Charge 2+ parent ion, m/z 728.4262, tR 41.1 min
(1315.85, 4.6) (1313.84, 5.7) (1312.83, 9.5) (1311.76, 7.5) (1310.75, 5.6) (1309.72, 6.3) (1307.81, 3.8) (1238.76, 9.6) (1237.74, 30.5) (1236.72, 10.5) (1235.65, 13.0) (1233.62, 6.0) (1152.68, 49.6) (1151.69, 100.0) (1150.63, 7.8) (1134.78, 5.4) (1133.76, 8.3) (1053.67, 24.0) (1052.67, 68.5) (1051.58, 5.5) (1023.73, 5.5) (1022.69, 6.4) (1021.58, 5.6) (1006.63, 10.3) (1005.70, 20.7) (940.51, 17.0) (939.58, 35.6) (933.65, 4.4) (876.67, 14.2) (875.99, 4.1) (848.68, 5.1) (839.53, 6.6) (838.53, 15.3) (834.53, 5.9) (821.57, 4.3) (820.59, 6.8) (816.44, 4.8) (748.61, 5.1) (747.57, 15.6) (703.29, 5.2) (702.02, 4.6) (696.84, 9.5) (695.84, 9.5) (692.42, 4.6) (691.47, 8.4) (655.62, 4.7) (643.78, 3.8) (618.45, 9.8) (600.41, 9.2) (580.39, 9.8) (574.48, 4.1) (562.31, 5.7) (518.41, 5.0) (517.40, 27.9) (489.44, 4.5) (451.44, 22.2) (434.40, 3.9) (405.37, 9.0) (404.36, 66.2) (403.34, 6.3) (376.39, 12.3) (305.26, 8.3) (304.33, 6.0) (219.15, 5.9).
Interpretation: [iTRAQ8plex]-VLTEEEK[iTRAQ8plex] (confidence 0.90); alternatively [iTRAQ8plex]-VITEEEK[iTRAQ8plex] (confidence 0.05)
Leucine and isoleucine cannot be told apart here.
Mods: an iTRAQ 8-plex tag on the N-terminus and an iTRAQ 8-plex tag on K7
Intensity explained: 51%
Backbone bonds with an ion: 6 of 6
Fragment assignments (best match):
  376.39 a(1)
  404.36 b(1)
  405.37 b(1) M+1
  434.40 y(1)-NH3
  451.44 y(1)
  489.44 a(2)
  517.40 b(2)
  518.41 b(2) M+1
  580.39 y(2)
  600.41 b(3)-H2O
  618.45 b(3)
  691.47 y(3)-H2O
  747.57 b(4)
  748.61 b(4) M+1
  820.59 y(4)-H2O
  838.53 y(4)
  839.53 y(4) M+1
  848.68 a(5)
  876.67 b(5)
  939.58 y(5)
  940.51 y(5) M+1
  1005.70 b(6)
  1006.63 b(6) M+1
  1052.67 y(6)
  1053.67 y(6) M+1

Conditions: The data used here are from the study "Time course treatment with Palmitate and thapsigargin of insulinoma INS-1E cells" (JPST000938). The biological material was derived from Rattus rattus. Proteins digested, iTRAQ 8-plex labelled, pooled, fractionated by liquid chromatography (fractions each run separately), analysed by LC-MS/MS on LTQ Orbitrap Velos. Sample conditions: material: INS-1E insulinoma cells; strain: INS-1E. The peptides come from proteins digested with trypsin. Peptides were fragmented with CID and the spectra were recorded on LTQ Orbitrap Velos. Fragment m/z values are accurate only to about 0.5.